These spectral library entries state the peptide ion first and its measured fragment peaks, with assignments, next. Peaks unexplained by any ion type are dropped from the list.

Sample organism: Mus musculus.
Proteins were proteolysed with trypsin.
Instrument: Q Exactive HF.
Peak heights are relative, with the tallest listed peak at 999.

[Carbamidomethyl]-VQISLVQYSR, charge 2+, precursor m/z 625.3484
| 1093.602 | 150 | <y9+>,
| 1076.574 | 120 | <y9-NH3+>,
| 965.541 | 740 | <y8+>,
| 947.536 | 45 | <y8-H2O+>,
| 852.457 | 679 | <y7+>,
| 835.431 | 11 | <y7-NH3+>,
| 834.450 | 10 | <y7-H2O+>,
| 765.423 | 115 | <y6+>,
| 652.340 | 164 | <y5+>,
| 553.274 | 86 | <y4+>,
| 536.247 | 30 | <y4-NH3+>,
| 467.263 | 11 | <b4-H2O+>,
| 425.212 | 36 | <y3+>,
| 408.187 | 28 | <y3-NH3+>,
| 398.238 | 34 | <b3+>,
| 314.208 | 11 | <internal-ISL>,
| 300.192 | 18 | <internal-SLV>,
| 285.155 | 332 | <b2+>,
| 262.150 | 27 | <y2+>,
| 257.160 | 41 | <a2+>,
| 245.125 | 19 | <y2-NH3+>,
| 228.134 | 34 | <internal-VQ>,
| 201.123 | 22 | <internal-IS>,
| 175.118 | 21 | <y1+>,
| 158.092 | 11 | <y1-NH3+>,
| 129.102 | 999 | <a1+>,
| 101.071 | 38 | <imm(Q)>
How sure: probable

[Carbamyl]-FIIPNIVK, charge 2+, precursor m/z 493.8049
| 796.522 | 23 | <y7+>,
| 683.443 | 373 | <y6+>,
| 570.361 | 999 | <y5+>,
| 553.335 | 23 | <y5-NH3+>,
| 473.310 | 84 | <y4+>,
| 438.270 | 131 | <internal-IIPN>,
| 424.254 | 278 | <internal-PNIV>,
| 359.265 | 98 | <y3+>,
| 325.187 | 878 | <internal-IPN>,
| 304.165 | 231 | <b2+>,
| 285.685 | 26 | <y5++>,
| 246.183 | 82 | <y2+>,
| 228.135 | 22 | <internal-NI>,
| 212.103 | 615 | <internal-PN>,
| 211.145 | 20 | <internal-IP>,
| 200.140 | 21 | <internal-NI-CO>,
| 191.082 | 791 | <b1+>,
| 184.108 | 21 | <internal-PN-CO>,
| 163.087 | 960 | <a1+>,
| 147.113 | 74 | <y1+>,
| 130.086 | 19 | <y1-NH3+>,
| 129.103 | 82 | <y1-H2O+>,
| 120.081 | 741 | <imm(F)>,
| 87.056 | 43 | <imm(N)>,
| 86.097 | 914 | <imm(L/I)>,
| 72.081 | 49 | <imm(V)>
How sure: probable